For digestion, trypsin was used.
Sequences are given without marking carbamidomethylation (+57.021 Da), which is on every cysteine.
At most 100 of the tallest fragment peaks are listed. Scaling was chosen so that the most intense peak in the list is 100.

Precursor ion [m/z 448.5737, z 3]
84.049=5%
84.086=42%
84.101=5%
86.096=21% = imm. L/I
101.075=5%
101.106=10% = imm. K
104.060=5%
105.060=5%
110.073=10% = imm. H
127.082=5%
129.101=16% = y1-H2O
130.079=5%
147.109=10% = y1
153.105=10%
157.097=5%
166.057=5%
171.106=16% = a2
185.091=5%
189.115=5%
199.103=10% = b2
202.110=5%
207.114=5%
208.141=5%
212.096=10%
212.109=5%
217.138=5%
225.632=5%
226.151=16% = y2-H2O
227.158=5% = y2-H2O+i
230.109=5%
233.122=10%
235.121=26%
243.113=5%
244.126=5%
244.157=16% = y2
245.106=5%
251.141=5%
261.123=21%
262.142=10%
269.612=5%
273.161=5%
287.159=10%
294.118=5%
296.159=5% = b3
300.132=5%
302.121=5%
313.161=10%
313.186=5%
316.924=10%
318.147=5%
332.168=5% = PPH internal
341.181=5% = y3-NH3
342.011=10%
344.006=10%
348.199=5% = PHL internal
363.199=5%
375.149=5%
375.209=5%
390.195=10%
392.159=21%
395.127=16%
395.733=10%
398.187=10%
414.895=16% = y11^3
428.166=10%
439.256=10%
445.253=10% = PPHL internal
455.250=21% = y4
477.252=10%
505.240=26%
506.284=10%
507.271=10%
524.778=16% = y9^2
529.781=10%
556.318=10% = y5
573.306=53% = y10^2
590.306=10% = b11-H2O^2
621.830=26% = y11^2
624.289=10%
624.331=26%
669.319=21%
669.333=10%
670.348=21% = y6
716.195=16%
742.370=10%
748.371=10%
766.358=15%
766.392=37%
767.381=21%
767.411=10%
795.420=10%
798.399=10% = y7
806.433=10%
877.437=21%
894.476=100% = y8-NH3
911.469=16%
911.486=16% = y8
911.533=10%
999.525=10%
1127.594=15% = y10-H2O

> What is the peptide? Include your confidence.
* TPPHLQNTPNPK, 99%